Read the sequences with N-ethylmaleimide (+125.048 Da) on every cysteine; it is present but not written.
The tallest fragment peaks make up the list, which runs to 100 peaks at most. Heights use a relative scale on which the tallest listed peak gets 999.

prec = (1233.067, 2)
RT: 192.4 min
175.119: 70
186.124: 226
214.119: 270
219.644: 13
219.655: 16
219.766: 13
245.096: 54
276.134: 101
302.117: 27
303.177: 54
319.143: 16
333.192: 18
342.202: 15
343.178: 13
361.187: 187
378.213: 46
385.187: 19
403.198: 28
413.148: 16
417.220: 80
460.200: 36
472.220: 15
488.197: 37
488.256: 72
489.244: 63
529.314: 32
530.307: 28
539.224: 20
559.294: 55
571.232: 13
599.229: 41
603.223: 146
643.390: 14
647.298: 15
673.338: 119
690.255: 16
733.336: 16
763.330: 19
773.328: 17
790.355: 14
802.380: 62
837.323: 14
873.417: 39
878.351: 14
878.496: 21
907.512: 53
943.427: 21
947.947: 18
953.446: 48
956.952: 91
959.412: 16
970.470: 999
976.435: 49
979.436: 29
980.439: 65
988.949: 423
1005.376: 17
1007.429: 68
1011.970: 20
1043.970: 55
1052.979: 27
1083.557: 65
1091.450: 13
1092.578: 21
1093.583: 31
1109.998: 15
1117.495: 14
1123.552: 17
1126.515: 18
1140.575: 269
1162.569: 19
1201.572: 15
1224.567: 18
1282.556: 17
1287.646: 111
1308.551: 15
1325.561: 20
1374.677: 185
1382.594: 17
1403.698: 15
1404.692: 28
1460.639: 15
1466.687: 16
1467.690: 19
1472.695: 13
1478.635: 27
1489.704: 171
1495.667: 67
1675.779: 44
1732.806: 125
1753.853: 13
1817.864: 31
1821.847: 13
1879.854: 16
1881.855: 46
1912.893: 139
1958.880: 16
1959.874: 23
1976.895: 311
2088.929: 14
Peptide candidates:
1. NVFQPM[Oxidation]GWDSFGLPAENAANQR (0.99)
Mods: oxidation on M6
Elemental formula: C108H157N31O34S
Backbone bonds with an ion: 20 of 21
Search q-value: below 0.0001
From protein: leucine--tRNA ligase (LeuRS-m, Q9VZ82)
Residues: 101-122
Neutral mass: 2464.119 Da
Order taken from the database: N1-V2
Annotation: y1 (175.119), a2 (186.124), b2 (214.119), internal-PM[Oxidation] (245.096), internal-FQ (276.134), internal-PM[Oxidation]G (302.117), y2 (303.177), a3 (333.192), b3-H2O (343.178), b3 (361.187), y3 (417.220), b4-NH3 (472.220), internal-PM[Oxidation]GW (488.197), y4 (488.256), b4 (489.244), y5 (559.294), internal-PM[Oxidation]GWD (603.223), y6 (673.338), internal-PM[Oxidation]GWDS (690.255), b6 (733.336), b7-NH3 (773.328), b7 (790.355), y7 (802.380), y8 (873.417), y9-NH3 (953.446), y18-CH4SO++ (956.952), b8-NH3 (959.412), y9 (970.470), b8 (976.435), y18-NH3++ (980.439), y18++ (988.949), y19-H2O++ (1043.970), y19++ (1052.979), y10 (1083.557), y11-NH3 (1123.552), y20++ (1126.515), y11 (1140.575), parent-NH3++ (1224.567), y12 (1287.646), b11 (1325.561), y13 (1374.677), b12 (1382.594), b13-NH3 (1478.635), y14 (1489.704), b13 (1495.667), y15 (1675.779), y16 (1732.806), y17 (1879.854), y18-CH4SO (1912.893), y18-H2O (1958.880), b18-H2O (1959.874), y18 (1976.895)

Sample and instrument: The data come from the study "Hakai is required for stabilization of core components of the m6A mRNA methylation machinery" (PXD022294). Sample origin: Drosophila melanogaster. Recorded for this sample: strain: S2R+; material: cells; genotype: control knockdown (lacZ dsRNA). Cleaved with trypsin. The instrument was Q Exactive Plus, and the fragmentation method was HCD.